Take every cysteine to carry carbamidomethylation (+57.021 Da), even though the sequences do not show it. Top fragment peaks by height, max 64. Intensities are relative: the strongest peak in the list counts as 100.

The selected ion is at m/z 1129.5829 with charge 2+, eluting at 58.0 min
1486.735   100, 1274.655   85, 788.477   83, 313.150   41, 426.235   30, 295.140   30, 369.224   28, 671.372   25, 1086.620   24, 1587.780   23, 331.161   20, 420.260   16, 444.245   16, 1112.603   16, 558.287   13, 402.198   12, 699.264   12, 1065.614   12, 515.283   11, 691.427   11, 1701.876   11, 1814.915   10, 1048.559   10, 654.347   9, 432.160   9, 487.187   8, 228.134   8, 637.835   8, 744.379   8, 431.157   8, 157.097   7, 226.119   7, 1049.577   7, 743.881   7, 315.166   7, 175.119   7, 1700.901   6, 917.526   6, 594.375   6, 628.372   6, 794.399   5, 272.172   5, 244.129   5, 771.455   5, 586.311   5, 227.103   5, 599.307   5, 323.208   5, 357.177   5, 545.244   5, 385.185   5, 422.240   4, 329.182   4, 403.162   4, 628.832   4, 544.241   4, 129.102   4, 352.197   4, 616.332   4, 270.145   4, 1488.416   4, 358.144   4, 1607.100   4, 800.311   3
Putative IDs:
- (carb)-LSSLNLTPDPEMEPPPKPPR, near certain, 99%
Precursor mass error: +4.4 ppm
Share of listed intensity explained: 76%
Bonds covered: 16 of 19
Species: Homo sapiens
Order not shown by the fragments: P8-D9, P10-E11, P16-K17
Peaks accounted for:
| m/z | ion |
|---|---|
| 175.119 | y1 |
| 272.172 | y2 |
| 369.224 | y3 |
| 594.375 | y5 |
| 691.427 | y6 |
| 788.477 | y7 |
| 917.526 | y8 |
| 1048.559 | y9 |
| 1274.655 | y11 |
| 637.835 | y11 2+ |
| 1486.735 | y13 |
| 1587.780 | y14 |
| 794.399 | y14 2+ |
| 1814.915 | y16 |
| 157.097 | b1 |
| 244.129 | b2 |
| 331.161 | b3 |
| 444.245 | b4 |
| 558.287 | b5 |
| 671.372 | b6 |
| 352.197 | y3-NH3 |
| 771.455 | y7-NH3 |
| 628.832 | y11-H2O 2+ |
| 226.119 | b2-H2O |
| 313.150 | b3-H2O |
| 426.235 | b4-H2O |
| 654.347 | b6-NH3 |
| 129.102 | a1 |
| 227.103 | internal-PE |
| 228.134 | internal-LN |
| 315.166 | internal-SLN |
| 323.208 | internal-PPK |
| 329.182 | internal-NLT |
| 358.144 | internal-PEM |
| 402.198 | internal-SSLN |
| 420.260 | internal-PPPK |
| 487.187 | internal-PEME |
| 699.264 | internal-PDPEME |

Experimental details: Taxonomy: Homo sapiens. Conditions of this sample: clinical group: histologically normal; time: adult; material: monocytes; extract: basic reversed-phase peptide fractionation; method: basic reversed-phase fractionation, LTQ Orbitrap Elite; fraction: 14. Proteins were subjected to digestion with trypsin. The technique used to fragment the peptides was HCD.